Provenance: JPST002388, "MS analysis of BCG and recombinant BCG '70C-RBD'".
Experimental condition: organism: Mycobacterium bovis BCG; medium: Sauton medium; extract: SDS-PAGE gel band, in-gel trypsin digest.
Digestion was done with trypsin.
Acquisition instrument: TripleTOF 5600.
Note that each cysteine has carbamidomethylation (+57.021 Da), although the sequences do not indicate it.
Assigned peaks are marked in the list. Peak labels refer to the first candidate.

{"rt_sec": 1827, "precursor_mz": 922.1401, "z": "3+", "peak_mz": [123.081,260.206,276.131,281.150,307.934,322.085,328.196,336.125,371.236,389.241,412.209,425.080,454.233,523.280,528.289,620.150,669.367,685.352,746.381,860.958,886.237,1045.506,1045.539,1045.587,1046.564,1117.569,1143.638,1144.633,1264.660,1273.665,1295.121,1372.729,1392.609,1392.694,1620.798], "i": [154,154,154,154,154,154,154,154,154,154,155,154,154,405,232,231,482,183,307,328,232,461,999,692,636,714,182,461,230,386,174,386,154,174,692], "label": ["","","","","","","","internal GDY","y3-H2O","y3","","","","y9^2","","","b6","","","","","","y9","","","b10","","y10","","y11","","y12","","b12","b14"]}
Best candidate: VQNLDVGDYIFQVEVPTEEVTEIK (confidence 90%)
Modified residues: none | Molecular formula: C124H194N28O43 | Precursor mass error: +4.7 ppm | Share of listed intensity explained: 48% | Cleavages seen: 7 of 23 | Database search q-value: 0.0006 | Measured neutral mass: 2763.398 Da | Residues the ladder does not order: V1-V6, G7-I10, F11-Q12, P16-T21, E22-K24